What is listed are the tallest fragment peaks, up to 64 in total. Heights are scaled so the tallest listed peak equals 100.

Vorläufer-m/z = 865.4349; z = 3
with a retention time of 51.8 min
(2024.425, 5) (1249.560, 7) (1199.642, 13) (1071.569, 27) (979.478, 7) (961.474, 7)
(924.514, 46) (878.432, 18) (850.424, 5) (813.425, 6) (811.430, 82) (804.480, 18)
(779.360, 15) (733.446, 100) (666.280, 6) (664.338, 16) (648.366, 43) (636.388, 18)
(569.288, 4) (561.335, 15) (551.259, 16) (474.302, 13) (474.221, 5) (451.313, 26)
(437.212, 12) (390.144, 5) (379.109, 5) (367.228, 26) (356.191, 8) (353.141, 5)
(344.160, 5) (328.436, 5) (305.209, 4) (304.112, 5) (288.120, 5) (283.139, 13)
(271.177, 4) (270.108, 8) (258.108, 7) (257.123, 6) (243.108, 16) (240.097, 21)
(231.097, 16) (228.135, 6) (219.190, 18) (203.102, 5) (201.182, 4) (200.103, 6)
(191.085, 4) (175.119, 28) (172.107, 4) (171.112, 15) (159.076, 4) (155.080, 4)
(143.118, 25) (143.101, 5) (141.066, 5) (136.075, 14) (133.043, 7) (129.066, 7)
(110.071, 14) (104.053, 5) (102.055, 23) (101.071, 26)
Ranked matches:
- LGEHNIDVTEGTEQFIYSSSVIR | 90%
Mods: none; Precursor error: +6.5 ppm; Intensity explained: 61%; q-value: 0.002; Protein match: trypsin (A0A219KP13); Position in protein: 66-88; Neutral mass: 2593.283 Da; Order not shown by the fragments: L1-G2, E3-H4, E10-E13, S20-I22
Ions assigned: y1 (175.119) | y4 (474.302) | y5 (561.335) | y6 (648.366) | y7 (811.430) | y8 (924.514) | y9 (1071.569) | y10 (1199.642) | b2 (171.112) | b4 (437.212) | b5 (551.259) | b6 (664.338) | b7 (779.360) | b8 (878.432) | b9 (979.478) | y2-NH3 (271.177) | b9-H2O (961.474) | b12-NH3 (1249.560) | a2 (143.118) | int GT-H2O (141.066) | int GT (159.076) | int TE-CO (203.102) | int NI (228.135) | int TE (231.097) | int EQ-H2O (240.097) | int EQ (258.108) | int TEG-H2O (270.108) | int TEG (288.120) | imm(Q) (101.071) | imm(E) (102.055) | imm(H) (110.071) | imm(Y) (136.075)

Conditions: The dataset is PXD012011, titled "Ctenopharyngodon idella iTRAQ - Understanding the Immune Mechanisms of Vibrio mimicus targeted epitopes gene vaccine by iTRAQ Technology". The sample material stems from Ctenopharyngodon idella. The protein sample was treated with trypsin for digestion. Measurements were performed with Q Exactive as the instrument.